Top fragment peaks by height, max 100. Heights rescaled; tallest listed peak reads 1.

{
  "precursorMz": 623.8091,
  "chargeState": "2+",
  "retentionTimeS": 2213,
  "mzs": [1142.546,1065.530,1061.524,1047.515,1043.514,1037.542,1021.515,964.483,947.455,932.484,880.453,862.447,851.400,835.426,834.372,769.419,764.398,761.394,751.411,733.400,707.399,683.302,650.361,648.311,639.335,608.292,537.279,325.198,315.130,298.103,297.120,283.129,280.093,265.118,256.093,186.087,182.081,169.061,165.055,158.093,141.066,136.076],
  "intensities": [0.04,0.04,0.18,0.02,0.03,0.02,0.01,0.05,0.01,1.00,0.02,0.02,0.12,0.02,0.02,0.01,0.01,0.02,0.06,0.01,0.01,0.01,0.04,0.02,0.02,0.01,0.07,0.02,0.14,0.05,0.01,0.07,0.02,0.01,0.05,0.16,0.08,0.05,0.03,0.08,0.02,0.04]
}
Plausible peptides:
1) NAEPARPDITY | 99%
Modified residues: none; Calculated mass: 1245.5990 Da; Precursor error: +3.8 ppm; Bond coverage: 8 of 10; Protein match: Coiled-coil-helix-coiled-coil-helix domain-containing protein 2 (CHCHD2, Q9Y6H1); Residues: 89-99; Protein's organism: Homo sapiens; Order taken from the database: N1-A2, P7-D8
Interpreted peaks: Y immonium = 136.076; a2 = 158.093; b2-NH3 = 169.061; y1 = 182.081; b2 = 186.087; y2-H2O = 265.118; y2 = 283.129; b3-H2O = 297.120; b3-NH3 = 298.103; b3 = 315.130; internal PAR = 325.198; internal PARPD = 537.279; y5 = 608.292; internal PARPDI = 650.361; y6 = 764.398; b8-NH3 = 834.372; y7 = 835.426; b8 = 851.400; y8 = 932.484; b9-NH3 = 947.455; b9 = 964.483; a10 = 1037.542; y9-H2O = 1043.514; b10-H2O = 1047.515; y9 = 1061.524; b10 = 1065.530

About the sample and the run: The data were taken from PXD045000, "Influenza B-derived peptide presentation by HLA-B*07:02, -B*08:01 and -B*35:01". The material is from Homo sapiens. Sample details: strain: C1R.B*35:01; material: B-lymphoblastoid cells; genotype: transfected with HLA-B*35:01; treatment: uninfected; extract: HLA class I peptides immunopurified with W6/32 antibody; fraction: pool 3. Measurement was carried out with no protease digestion. Run on Q Exactive.